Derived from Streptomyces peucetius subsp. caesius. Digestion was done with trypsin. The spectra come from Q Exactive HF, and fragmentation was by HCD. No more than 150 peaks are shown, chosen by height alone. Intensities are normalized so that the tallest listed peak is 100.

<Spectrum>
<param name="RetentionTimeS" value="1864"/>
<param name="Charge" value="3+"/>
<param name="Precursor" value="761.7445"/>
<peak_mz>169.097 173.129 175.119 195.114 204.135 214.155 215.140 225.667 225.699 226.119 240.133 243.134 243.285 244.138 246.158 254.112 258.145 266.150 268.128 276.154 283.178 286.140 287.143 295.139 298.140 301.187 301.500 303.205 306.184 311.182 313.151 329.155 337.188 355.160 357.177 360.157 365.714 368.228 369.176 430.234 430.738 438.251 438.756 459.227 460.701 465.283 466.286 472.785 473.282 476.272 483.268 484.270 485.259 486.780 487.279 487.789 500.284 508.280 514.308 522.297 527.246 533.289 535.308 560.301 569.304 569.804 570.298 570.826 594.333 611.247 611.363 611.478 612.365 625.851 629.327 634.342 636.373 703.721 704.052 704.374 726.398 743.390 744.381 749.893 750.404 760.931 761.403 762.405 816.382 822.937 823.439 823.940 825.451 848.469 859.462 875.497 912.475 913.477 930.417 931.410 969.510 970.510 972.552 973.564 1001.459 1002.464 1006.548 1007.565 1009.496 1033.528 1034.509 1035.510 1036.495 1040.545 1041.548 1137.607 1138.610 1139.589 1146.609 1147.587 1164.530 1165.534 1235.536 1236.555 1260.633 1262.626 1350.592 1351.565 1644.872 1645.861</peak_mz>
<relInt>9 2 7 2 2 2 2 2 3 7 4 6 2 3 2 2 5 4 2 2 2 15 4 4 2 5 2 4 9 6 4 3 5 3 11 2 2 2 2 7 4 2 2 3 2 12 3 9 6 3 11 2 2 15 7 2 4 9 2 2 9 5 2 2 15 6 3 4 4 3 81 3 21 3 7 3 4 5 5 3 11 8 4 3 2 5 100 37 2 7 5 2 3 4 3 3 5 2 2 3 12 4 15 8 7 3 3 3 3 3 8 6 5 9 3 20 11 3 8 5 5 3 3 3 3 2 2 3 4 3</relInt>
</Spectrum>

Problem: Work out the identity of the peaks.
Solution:
  204.135 y2
  226.119 internal PAG
  240.133 internal PAA
  254.112 b3-H2O
  266.150 internal PPA
  283.178 y3-H2O
  298.140 internal PAE
  301.187 y3
  306.184 y6++
  311.182 internal PGR
  313.151 internal PAGS
  337.188 internal PPAA
  368.228 internal PAAK
  369.176 b4
  465.283 internal PPAAK
  466.286 internal PPAAK isotope
  485.259 y10++
  508.280 internal PPAEL
  514.308 y5
  527.246 internal PAGSVD
  560.301 y12-H2O++
  569.304 y12++
  569.804 y12++ isotope
  594.333 y6-NH3
  611.363 y6
  612.365 y6 isotope
  625.851 y13++
  703.721 y22+++
  704.052 y22+++ isotope
  726.398 y7
  822.937 y17++
  823.439 y17++ isotope
  823.940 y17++ 2nd isotope
  825.451 y8
  912.475 y9
  913.477 y9 isotope
  969.510 y10
  970.510 y10 isotope
  1006.548 y21++
  1033.528 b11
  1040.545 y11
  1041.548 y11 isotope
  1137.607 y12
  1138.610 y12 isotope
  1146.609 b12
  1644.872 y17

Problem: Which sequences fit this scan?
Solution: SSPPAAKPPAELPAGSVDPGRPGK (confidence 0.99)